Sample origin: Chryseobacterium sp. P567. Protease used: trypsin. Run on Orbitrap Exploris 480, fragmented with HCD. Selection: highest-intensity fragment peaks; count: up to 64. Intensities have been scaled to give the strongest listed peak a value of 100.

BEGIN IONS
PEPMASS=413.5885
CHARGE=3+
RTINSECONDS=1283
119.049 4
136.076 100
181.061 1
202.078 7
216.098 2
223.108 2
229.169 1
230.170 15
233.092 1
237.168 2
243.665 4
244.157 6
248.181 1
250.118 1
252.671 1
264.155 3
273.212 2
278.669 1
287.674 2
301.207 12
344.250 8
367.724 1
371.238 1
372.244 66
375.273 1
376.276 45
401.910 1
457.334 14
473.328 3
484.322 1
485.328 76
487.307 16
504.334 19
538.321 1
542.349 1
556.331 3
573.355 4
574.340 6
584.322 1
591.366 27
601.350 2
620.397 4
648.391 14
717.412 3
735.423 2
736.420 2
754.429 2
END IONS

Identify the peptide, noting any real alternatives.
[TMT6plex]-AAIYSQK[TMT6plex] (firm)

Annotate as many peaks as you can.
immonium Y (136.076), b3 (485.328), b2 (372.244), y1 (376.276), y3 (591.366), y2 (504.334), y2-NH3 (487.307), intact tag (230.170), a3 (457.334), b4 (648.391), b1 (301.207), a2 (344.250), y2-NH3 2+ (244.157), y3-NH3 (574.340), y3-H2O (573.355), a4 (620.397), b5-H2O (717.412), a1 (273.212), internal-SQ (216.098), y3-NH3 2+ (287.674), y4-H2O (736.420), y4 (754.429), b5 (735.423), y2 2+ (252.671)

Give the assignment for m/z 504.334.
The peak at m/z 504.334 is y2: the last 2 residues (QK), charge 1+.